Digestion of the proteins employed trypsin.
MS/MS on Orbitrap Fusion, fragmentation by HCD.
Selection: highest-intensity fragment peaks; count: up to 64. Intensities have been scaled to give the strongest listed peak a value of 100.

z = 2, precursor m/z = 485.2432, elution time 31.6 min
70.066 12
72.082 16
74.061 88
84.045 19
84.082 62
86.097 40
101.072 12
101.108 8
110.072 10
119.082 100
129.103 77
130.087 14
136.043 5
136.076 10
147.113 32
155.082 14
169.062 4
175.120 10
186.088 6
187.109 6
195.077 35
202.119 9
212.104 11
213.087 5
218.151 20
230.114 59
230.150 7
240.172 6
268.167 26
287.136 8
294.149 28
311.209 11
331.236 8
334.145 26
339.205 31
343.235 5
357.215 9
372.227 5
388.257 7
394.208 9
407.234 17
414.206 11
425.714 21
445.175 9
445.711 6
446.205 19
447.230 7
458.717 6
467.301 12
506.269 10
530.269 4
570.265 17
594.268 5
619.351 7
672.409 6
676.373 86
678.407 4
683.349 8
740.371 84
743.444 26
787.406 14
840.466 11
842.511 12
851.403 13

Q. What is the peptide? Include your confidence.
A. TQGLM[+31.9898]IM[+15.9949]K [high]

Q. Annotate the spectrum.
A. 74.061 = a1, 84.045 = immonium Q-NH3, 84.082 = immonium K-NH3, 86.097 = immonium L/I, 101.072 = immonium Q, 101.108 = immonium K, 129.103 = y1-H2O, 130.087 = y1-NH3, 147.113 = y1, 202.119 = a2, 212.104 = b2-H2O, 213.087 = b2-NH3, 230.114 = b2, 230.150 = y2-CH4SO, 287.136 = b3, 294.149 = y2, 334.145 = internal GLM[+31.9898], 343.235 = y3-CH4SO, 407.234 = y3, 447.230 = internal GLM[+31.9898]I, 506.269 = y4-CH4SO, 570.265 = y4, 619.351 = y5-CH4SO, 676.373 = y6-CH4SO, 683.349 = y5, 740.371 = y6, 851.403 = y7-NH3